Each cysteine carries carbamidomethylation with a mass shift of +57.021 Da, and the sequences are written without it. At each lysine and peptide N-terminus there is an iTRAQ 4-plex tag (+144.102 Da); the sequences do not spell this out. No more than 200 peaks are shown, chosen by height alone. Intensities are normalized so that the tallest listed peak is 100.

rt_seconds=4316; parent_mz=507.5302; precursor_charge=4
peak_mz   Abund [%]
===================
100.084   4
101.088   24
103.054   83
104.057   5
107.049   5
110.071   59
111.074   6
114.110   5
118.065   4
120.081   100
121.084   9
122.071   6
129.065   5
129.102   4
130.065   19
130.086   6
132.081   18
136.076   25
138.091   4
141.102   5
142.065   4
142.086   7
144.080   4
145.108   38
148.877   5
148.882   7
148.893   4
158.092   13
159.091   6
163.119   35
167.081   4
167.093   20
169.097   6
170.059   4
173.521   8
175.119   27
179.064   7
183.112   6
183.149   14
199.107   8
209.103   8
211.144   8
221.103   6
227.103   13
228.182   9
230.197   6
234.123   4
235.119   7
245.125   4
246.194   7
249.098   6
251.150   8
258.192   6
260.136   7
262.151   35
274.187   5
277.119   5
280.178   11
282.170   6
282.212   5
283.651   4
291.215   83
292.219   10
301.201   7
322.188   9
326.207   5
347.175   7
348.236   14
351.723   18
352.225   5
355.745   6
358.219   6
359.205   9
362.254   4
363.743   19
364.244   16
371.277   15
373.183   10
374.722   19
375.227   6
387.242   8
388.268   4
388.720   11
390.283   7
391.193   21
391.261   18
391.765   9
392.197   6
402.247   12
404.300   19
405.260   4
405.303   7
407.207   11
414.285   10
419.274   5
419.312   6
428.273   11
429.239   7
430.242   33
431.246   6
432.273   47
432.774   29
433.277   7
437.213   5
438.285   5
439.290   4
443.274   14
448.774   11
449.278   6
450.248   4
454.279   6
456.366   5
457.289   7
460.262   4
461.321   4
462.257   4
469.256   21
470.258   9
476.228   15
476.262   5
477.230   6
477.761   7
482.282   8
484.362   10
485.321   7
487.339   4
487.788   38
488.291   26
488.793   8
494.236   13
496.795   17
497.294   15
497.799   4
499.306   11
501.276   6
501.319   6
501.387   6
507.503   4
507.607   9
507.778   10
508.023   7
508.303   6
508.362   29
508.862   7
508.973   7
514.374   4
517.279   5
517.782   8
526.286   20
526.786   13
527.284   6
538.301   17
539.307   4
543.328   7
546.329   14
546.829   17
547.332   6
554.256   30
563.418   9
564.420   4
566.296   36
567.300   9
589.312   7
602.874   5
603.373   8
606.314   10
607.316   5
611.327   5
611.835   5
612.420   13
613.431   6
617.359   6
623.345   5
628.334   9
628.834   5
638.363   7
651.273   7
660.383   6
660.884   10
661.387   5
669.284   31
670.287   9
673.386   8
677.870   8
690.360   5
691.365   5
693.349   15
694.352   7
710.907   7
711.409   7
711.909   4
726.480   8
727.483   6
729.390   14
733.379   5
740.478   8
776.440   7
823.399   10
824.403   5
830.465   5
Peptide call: FDSLTDLVEHYKK, 99%
Mods: only the fixed ones | Precursor error: -9.0 ppm | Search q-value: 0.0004 | Source protein: Tyrosine-protein phosphatase non-receptor type 11 (PTPN11, Q06124) | Position in protein: 187-199 | Taxon: Homo sapiens | Neutral mass: 2026.092 Da
Labelled peaks: 120.081 immonium F, 291.215 y1, 110.071 immonium H, 432.273 y4(2+), 145.108 tag ion, 487.788 y5-18(2+), 432.774 y4(2+) iso1, 488.291 y5-18(2+) iso1, 136.076 immonium Y, 363.743 y3(2+), 546.829 y6(2+) iso1, 496.795 y5(2+), 364.244 y3(2+) iso1, 497.294 y5(2+) iso1, 476.228 b3-18, 546.329 y6(2+), 494.236 b3, 402.247 y7(3+), 407.207 b2, 823.399 b6, 292.219 y1 iso1, 121.084 immonium F iso1, 563.418 y2, 488.793 y5-18(2+) iso2, 726.480 y3, 603.373 y7(2+) iso1, 711.409 y9(2+) iso1, 429.239 internal TDLV, 433.277 y4(2+) iso2, 710.907 y9(2+), 589.312 b4-18, 660.383 y8(2+), 111.074 immonium H iso1, 477.230 b3-18 iso1, 727.483 y3 iso1, 547.332 y6(2+) iso2, 602.874 y7(2+), 274.187 y1-17, 824.403 b6 iso1, 690.360 b5-18, 114.110 reporter ion, 282.212 y2(2+), 691.365 b5-18 iso1, 564.420 y2 iso1, 497.799 y5(2+) iso2, 711.909 y9(2+) iso2

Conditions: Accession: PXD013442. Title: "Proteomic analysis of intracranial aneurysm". Sample from Homo sapiens. Experimental condition: material: brain vessel tissue; groups in itraq mix: control and three intracranial aneurysm subgroups (pooled). The digestion used trypsin. MS/MS on LTQ Orbitrap, fragmentation by HCD.